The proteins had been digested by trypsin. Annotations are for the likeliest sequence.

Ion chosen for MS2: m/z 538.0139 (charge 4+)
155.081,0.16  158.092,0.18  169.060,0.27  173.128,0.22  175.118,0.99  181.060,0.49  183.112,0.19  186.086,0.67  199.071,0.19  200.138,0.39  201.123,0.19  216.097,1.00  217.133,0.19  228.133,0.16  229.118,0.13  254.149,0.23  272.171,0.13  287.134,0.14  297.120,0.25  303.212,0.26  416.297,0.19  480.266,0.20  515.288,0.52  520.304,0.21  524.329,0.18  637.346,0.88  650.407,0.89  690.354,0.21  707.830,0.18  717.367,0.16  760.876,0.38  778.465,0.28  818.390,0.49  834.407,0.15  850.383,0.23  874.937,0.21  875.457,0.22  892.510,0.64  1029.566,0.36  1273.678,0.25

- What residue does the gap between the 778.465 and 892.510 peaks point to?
  Observed 114.045, residue mass 114.043, matched to asparagine (N).

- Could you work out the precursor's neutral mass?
  2148.026 Da, obtained as 4 × (m/z − 1.00728).

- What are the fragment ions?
  175.118 = y1, 303.212 = y2, 416.297 = y3, 650.407 = y5, 778.465 = y6, 892.510 = y7, 1029.566 = y8, 515.288 = y8 2+, 1273.678 = y10, 637.346 = y10 2+, 717.367 = y11 2+, 760.876 = y12 2+, 818.390 = y13 2+, 874.937 = y14 2+, 216.097 = b2, 287.134 = b3, 158.092 = y1-NH3, 200.138 = y3-NH3 2+, 199.071 = b2-NH3, 186.086 = AN internal, 201.123 = LD-CO internal, 228.133 = NL internal, 229.118 = LD internal

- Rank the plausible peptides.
  SQANLDSC(cam)PFHNQPHLKR
Posterior probability: 99%
Could also be: -

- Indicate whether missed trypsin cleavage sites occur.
  Missed after K17; count 1.